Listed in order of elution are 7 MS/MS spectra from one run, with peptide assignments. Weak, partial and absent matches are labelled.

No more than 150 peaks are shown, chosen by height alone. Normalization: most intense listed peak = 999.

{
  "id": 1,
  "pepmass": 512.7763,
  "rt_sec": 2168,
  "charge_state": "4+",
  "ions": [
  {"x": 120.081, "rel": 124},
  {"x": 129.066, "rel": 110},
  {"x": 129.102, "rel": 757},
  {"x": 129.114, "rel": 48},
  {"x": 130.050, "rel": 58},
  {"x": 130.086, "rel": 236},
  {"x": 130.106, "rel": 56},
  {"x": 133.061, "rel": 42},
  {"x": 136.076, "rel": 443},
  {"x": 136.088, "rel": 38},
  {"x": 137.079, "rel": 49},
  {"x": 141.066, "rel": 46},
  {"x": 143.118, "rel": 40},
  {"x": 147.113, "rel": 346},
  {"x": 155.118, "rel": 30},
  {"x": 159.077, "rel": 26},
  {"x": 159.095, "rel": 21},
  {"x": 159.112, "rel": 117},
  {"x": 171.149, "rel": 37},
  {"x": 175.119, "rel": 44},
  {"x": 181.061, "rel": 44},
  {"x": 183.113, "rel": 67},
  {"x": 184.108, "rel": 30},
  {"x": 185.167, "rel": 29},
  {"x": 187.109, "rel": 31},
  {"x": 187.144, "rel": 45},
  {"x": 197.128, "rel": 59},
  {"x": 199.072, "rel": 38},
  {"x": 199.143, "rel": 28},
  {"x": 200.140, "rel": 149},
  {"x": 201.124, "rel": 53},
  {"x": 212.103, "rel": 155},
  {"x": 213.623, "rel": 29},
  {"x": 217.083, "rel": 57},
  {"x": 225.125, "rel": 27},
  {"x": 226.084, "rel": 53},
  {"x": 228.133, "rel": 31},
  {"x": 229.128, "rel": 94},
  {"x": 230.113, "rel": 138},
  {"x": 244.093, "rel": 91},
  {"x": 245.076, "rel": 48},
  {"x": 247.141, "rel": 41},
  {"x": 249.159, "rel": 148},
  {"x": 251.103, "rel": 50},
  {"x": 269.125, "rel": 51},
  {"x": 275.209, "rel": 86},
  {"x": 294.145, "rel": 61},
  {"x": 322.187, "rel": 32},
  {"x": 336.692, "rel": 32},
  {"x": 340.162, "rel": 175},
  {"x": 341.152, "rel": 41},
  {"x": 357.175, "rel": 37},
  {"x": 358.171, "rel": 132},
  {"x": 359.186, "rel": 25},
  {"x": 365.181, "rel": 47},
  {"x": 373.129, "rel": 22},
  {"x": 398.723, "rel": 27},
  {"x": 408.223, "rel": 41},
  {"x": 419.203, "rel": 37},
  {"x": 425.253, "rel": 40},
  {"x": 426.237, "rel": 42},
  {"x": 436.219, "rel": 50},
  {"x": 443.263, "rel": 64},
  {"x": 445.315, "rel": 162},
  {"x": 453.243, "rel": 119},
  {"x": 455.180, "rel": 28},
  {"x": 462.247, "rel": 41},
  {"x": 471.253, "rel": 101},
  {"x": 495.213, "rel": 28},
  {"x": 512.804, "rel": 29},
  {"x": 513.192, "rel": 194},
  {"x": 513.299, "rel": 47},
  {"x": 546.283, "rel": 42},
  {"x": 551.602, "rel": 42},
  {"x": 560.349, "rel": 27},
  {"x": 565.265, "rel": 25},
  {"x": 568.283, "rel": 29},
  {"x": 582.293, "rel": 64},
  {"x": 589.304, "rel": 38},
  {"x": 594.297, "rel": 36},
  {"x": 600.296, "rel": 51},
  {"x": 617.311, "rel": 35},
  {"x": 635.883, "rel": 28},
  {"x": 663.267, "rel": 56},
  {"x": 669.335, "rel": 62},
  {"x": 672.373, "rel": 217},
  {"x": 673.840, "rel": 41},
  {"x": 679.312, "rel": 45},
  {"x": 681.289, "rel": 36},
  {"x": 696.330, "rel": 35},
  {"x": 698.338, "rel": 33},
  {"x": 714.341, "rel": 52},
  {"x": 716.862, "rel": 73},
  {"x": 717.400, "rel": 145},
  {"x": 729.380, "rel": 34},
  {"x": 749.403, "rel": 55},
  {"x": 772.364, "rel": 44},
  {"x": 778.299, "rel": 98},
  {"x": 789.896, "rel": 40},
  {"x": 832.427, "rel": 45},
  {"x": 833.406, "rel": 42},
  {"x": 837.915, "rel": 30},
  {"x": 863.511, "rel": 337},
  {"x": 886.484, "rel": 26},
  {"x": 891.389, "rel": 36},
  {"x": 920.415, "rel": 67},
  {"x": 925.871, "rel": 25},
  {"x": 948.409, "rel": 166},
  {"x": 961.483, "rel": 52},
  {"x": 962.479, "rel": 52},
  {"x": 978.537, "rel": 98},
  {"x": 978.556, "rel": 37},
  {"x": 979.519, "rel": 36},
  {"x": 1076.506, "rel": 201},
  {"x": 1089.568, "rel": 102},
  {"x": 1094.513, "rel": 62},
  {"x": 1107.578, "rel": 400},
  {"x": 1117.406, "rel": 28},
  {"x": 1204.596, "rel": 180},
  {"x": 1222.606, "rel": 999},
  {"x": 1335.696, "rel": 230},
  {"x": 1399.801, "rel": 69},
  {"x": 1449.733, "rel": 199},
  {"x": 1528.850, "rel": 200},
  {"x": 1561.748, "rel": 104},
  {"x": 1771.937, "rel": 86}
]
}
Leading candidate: unknown

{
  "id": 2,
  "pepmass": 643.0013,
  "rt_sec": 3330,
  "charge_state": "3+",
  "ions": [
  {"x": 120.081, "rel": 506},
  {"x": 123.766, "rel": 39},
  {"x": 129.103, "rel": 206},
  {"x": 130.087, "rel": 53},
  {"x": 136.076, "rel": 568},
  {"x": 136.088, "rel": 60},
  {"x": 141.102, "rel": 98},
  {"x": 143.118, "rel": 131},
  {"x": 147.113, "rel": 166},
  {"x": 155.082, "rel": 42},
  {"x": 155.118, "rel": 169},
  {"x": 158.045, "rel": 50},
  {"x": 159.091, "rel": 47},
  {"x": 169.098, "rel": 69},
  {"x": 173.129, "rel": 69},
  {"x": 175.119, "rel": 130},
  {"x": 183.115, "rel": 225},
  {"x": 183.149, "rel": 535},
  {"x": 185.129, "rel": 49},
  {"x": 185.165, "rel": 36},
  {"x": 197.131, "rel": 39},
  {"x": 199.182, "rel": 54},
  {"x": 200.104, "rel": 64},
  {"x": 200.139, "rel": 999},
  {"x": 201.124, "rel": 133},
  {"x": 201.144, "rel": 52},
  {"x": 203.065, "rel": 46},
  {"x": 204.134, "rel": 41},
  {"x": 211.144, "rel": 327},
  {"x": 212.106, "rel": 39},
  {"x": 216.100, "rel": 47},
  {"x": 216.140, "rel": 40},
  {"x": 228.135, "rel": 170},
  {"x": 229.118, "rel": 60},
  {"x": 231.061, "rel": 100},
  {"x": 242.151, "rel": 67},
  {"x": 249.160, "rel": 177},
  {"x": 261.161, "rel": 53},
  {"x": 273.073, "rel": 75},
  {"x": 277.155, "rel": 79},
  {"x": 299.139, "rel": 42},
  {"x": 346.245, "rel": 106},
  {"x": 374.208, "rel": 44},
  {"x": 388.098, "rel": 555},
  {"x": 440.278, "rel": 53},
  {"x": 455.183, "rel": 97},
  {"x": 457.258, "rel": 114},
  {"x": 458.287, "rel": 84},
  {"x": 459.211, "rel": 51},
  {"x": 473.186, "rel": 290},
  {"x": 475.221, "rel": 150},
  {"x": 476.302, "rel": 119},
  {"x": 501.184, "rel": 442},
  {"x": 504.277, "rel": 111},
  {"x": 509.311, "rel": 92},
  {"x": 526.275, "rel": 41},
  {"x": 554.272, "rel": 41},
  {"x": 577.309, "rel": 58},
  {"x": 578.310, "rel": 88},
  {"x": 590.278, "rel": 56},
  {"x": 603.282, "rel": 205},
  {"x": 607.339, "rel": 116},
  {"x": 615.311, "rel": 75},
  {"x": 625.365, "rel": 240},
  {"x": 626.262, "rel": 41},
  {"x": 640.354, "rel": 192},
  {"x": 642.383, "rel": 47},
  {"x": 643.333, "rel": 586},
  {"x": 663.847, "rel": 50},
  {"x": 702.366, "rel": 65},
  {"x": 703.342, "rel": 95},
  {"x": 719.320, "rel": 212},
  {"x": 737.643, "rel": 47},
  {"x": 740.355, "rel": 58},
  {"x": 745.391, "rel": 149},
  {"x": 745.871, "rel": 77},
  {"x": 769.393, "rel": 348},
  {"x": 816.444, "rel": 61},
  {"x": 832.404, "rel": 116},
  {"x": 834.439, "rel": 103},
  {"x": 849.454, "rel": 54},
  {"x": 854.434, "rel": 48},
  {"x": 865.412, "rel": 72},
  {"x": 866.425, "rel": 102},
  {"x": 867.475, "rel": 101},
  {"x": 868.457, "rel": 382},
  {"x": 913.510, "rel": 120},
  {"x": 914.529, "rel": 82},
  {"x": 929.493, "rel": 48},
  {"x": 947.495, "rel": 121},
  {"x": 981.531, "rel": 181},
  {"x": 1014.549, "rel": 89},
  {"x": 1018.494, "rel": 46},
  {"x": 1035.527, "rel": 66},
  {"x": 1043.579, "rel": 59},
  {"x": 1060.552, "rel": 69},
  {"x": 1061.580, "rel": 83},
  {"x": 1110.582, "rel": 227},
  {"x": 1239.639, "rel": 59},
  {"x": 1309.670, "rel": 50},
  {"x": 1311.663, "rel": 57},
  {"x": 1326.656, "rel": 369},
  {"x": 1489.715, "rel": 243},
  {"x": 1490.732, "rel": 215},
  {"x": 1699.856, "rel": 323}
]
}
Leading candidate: NLPIYSEEIVEMYK(me)GK
Posterior probability: 90%
Competing matches: n/a
Fragment matches: 200.139 = a2, 136.076 = imm(Y), 868.457 = y7, 1326.656 = y11, 769.393 = y6, 1699.856 = y14, 1489.715 = y12, 1110.582 = y9, 719.320 = PIYSEE internal, 129.103 = y1-H2O, 640.354 = y5, 981.531 = y8, 228.135 = b2, 147.113 = y1, 346.245 = y3, 509.311 = y4, 1239.639 = y10, 130.087 = y1-NH3, 201.144 = a2 iso1, 459.211 = SEEI internal, 663.847 = y11++, 374.208 = PIY internal, 204.134 = y2

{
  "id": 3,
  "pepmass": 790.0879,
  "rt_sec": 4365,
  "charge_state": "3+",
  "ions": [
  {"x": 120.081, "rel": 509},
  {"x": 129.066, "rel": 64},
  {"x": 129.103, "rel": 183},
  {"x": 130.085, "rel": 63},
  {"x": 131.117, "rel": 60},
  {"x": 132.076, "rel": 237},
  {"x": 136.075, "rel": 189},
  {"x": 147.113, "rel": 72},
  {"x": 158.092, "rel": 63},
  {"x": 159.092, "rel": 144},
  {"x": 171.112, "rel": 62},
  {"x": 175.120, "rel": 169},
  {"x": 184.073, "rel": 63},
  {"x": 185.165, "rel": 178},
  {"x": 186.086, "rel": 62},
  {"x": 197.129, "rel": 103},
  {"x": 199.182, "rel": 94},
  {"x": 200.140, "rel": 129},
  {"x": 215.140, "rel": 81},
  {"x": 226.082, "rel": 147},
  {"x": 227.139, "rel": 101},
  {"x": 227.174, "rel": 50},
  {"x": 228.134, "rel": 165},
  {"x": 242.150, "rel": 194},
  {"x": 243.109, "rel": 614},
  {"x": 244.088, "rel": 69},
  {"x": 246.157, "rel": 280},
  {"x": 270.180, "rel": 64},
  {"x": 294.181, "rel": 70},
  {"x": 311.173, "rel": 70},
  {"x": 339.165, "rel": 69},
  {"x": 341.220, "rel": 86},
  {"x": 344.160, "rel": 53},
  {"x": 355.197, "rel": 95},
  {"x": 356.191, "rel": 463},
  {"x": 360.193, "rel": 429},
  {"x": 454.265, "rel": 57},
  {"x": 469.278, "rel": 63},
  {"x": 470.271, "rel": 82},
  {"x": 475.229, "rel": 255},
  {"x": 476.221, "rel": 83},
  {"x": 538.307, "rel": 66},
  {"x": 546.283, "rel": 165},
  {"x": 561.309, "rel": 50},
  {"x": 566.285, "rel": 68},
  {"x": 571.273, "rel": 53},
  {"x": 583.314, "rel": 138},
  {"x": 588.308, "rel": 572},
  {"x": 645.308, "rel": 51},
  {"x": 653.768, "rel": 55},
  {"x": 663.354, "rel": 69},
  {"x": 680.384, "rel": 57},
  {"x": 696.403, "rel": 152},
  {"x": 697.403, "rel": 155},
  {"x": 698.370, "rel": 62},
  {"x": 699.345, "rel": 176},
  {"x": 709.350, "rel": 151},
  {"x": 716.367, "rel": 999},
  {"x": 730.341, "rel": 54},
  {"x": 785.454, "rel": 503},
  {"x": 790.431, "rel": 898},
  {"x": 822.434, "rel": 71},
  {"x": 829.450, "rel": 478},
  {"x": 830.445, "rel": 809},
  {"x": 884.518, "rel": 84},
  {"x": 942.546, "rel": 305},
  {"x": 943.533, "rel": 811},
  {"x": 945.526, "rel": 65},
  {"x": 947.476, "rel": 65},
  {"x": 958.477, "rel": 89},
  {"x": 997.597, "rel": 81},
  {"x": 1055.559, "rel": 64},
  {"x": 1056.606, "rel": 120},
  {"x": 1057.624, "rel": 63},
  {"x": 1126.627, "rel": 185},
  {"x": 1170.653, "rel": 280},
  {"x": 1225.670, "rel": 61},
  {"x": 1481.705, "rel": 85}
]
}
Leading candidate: NQILNLTTDNAN(deam)ILLQIDNAR
Posterior probability: 35%
Competing matches: n/a
Fragment matches: 716.367 = y6, 243.109 = b2, 588.308 = y5, 829.450 = y7, 356.191 = b3, 360.193 = y3, 942.546 = y8, 1170.653 = y10, 246.157 = y2, 475.229 = y4, 242.150 = QI internal, 699.345 = y6-NH3, 175.120 = y1, 228.134 = LN internal, 696.403 = b6, 226.082 = b2-NH3, 583.314 = b5, 200.140 = LN-CO internal, 197.129 = LT-H2O internal, 199.182 = IL-CO internal, 341.220 = ILN internal, 215.140 = LT internal, 339.165 = b3-NH3, 566.285 = b5-NH3, 469.278 = b4, 158.092 = y1-NH3, 186.086 = NA internal, 698.370 = y6-H2O, 571.273 = y5-NH3, 227.174 = IL internal

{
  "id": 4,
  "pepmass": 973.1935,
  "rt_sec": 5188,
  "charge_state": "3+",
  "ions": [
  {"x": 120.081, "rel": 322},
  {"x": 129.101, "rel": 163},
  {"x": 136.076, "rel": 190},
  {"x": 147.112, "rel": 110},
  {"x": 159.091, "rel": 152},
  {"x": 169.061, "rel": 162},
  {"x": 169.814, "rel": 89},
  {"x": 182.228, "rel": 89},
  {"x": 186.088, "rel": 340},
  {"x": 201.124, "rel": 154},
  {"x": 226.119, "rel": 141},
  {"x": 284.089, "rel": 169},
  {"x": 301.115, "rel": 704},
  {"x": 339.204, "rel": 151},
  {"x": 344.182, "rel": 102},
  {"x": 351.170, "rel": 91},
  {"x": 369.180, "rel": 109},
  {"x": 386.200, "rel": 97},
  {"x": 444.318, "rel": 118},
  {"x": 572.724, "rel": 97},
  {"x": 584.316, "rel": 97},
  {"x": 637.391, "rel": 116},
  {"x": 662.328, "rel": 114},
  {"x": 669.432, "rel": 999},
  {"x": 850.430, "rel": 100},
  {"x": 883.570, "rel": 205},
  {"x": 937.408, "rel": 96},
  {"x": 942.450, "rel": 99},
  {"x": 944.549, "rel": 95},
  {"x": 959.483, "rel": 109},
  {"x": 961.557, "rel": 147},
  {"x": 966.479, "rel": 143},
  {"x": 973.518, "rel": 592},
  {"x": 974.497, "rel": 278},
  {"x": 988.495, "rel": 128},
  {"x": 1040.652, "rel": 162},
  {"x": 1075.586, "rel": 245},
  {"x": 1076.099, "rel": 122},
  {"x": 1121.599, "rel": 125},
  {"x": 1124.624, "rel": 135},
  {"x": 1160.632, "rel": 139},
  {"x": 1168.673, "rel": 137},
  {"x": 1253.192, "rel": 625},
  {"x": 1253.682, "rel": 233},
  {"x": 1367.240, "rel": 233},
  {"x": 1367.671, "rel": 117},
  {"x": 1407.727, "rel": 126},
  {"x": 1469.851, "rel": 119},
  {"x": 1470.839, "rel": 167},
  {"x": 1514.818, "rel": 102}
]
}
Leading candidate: GQDLGQAVLDAGHSVSTLEK(fo)TLPQLLAK
Posterior probability: 35%
Competing matches: n/a
Fragment matches: 669.432 = y6, 301.115 = b3, 186.088 = b2, 883.570 = y8, 284.089 = b3-NH3, 129.101 = y1-H2O, 169.061 = b2-NH3, 201.124 = y2-NH3, 339.204 = LPQ internal, 1168.673 = y10, 1124.624 = y21++, 1469.851 = y13, 444.318 = y4, 147.112 = y1, 344.182 = TLE internal

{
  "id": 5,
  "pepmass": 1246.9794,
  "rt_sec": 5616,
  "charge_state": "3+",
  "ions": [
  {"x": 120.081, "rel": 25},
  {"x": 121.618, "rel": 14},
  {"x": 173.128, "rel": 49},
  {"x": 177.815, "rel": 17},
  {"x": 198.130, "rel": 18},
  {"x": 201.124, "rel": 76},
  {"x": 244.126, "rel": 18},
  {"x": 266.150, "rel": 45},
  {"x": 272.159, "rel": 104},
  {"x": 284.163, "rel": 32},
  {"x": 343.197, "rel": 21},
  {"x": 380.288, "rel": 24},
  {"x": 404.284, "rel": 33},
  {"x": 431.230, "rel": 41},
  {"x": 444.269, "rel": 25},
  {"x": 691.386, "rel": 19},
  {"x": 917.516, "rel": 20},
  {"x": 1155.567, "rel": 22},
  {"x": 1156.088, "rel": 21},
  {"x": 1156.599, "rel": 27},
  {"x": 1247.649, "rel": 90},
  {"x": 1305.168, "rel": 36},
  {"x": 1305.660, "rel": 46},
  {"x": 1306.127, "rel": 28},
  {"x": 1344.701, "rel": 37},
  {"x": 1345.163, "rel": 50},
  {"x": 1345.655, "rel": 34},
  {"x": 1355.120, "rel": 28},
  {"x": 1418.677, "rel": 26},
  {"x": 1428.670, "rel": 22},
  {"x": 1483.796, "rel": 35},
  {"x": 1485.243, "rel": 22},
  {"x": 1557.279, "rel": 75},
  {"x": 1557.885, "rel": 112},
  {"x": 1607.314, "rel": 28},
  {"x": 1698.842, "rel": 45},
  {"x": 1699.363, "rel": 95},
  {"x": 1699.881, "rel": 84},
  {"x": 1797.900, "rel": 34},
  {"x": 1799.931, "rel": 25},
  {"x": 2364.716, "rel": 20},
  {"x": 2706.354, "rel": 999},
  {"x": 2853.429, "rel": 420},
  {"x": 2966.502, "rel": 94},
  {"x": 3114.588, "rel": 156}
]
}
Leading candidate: TVAAPSVFIFPPSDEQLK(me)SGTASVVC(cam)LLNNFYPR
Posterior probability: 30%
Competing matches: n/a
Fragment matches: 2706.354 = y24, 2853.429 = y25, 272.159 = b3, 2966.502 = y26, 201.124 = b2, 1557.279 = y27++, 1345.163 = y24-NH3++, 173.128 = a2, 1305.660 = y23++ iso1, 1698.842 = y30++, 431.230 = PSVF internal, 1344.701 = y24-H2O++, 1305.168 = y23++, 1797.900 = y16, 1345.655 = y24-NH3++ iso1, 1156.599 = y31+++, 1418.677 = y25-NH3++, 1799.931 = b17, 120.081 = imm(F), 343.197 = b4, 691.386 = PSVFIF internal

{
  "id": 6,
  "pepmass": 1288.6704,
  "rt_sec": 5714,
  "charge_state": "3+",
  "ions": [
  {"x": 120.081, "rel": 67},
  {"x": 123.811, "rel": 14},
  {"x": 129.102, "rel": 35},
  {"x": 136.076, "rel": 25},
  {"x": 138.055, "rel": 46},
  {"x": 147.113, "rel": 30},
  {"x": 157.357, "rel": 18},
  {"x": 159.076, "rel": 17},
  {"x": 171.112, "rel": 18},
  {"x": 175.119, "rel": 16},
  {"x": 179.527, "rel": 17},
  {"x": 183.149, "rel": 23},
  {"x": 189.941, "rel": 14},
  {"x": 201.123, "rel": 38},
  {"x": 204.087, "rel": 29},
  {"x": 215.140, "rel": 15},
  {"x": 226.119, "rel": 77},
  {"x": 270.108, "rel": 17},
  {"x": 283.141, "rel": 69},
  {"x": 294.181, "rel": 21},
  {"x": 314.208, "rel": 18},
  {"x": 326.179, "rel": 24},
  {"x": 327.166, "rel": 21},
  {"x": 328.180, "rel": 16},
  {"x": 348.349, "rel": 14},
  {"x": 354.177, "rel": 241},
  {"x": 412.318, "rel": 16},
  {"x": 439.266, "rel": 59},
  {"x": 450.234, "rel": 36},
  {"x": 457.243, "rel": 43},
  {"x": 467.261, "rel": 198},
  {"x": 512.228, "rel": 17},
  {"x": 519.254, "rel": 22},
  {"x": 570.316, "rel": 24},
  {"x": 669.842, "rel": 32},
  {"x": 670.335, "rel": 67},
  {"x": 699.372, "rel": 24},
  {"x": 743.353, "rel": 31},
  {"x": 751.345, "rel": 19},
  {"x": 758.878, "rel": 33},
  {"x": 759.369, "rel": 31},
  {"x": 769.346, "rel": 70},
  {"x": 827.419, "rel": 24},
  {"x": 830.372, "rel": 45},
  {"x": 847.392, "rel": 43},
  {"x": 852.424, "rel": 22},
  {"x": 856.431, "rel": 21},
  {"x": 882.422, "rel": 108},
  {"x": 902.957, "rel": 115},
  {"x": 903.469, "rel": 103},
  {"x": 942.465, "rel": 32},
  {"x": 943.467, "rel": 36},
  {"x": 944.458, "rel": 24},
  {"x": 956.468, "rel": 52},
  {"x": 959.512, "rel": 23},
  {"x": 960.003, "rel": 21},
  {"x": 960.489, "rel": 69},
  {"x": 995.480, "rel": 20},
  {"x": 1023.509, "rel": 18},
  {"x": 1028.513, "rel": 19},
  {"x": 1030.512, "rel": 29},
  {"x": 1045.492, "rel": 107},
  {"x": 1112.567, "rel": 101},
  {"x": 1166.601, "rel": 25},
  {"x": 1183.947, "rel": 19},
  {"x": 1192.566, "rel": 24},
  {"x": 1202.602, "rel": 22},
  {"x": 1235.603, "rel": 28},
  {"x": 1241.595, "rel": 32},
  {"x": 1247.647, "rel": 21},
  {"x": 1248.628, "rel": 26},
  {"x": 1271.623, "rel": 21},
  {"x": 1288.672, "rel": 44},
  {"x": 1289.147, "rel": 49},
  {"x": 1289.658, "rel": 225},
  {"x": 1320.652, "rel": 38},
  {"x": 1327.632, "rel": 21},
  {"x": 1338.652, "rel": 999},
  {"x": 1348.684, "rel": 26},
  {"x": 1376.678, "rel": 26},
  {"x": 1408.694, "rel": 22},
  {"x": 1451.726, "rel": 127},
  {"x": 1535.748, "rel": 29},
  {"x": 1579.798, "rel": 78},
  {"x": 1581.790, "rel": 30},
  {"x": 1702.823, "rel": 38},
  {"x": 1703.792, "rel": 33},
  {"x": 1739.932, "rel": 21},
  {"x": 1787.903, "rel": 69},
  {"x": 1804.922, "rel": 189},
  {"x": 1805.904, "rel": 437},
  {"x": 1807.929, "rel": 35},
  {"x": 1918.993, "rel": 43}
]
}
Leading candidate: GIFNSN(deam)GGVLSSIETGVSIIIPQGAIPEGVEQEIYFK
Posterior probability: 90%
Competing matches: n/a
Fragment matches: 1338.652 = y11, 354.177 = PQGA internal, 467.261 = PQGAI internal, 1804.922 = y16, 1451.726 = y12, 902.957 = y16++, 1112.567 = y9, 1579.798 = y14, 226.119 = PQ internal, 283.141 = PQG internal, 960.489 = b10, 1787.903 = y16-NH3, 120.081 = imm(F), 956.468 = y7, 830.372 = b9-NH3, 1288.672 = precursor+++, 847.392 = b9, 457.243 = y3, 201.123 = LS internal, 1702.823 = b18-H2O, 1320.652 = y11-H2O, 943.467 = b10-NH3, 129.102 = y1-H2O, 1703.792 = b18-NH3, 942.465 = b10-H2O, 669.842 = y11++, 1241.595 = y10, 147.113 = y1, 1376.678 = b14, 136.076 = imm(Y), 699.372 = y5, 827.419 = y6, 959.512 = y17++, 519.254 = b5, 294.181 = y2, 1247.647 = b13, 314.208 = SII internal, 171.112 = b2, 159.076 = TG internal

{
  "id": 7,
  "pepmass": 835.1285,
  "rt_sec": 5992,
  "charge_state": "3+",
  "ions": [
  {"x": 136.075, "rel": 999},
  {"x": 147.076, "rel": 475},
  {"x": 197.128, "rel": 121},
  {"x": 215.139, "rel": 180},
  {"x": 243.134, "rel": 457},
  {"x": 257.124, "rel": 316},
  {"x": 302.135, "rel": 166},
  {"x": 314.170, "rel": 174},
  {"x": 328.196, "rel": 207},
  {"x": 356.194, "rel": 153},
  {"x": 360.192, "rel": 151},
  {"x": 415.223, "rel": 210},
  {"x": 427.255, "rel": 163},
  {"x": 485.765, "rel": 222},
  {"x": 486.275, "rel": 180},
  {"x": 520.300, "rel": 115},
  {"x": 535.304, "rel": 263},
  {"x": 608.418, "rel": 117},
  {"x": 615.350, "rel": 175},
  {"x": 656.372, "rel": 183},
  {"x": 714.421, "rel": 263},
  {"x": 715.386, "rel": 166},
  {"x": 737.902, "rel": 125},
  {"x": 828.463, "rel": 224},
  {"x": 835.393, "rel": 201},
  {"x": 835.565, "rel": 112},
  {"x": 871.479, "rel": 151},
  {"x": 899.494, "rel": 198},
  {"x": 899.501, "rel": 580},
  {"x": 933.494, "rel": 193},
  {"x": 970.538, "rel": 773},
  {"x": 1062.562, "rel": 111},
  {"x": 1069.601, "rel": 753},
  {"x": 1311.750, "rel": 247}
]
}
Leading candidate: VGAGAPVYLAAVLEYLTAEILELAG
Posterior probability: 90%
Competing matches: n/a
Fragment matches: 136.075 = imm(Y), 970.538 = b11, 1069.601 = b12, 899.501 = b10, 147.076 = y2, 243.134 = LE internal, 257.124 = GAGA internal, 1311.750 = b14, 828.463 = b9, 415.223 = LTAE internal, 328.196 = a5, 215.139 = LT internal, 615.350 = PVYLAA internal, 314.170 = AEI internal, 715.386 = b8, 302.135 = TAE internal, 427.255 = AEIL internal, 356.194 = b5, 360.192 = PVY internal, 197.128 = PV internal

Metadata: Sample from Homo sapiens. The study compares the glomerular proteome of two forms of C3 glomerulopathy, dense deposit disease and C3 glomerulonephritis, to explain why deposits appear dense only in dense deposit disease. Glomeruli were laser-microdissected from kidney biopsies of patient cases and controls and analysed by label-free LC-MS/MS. Recorded for this sample: material: laser-microdissected glomeruli (FFPE kidney biopsy). The digesting enzyme was trypsin.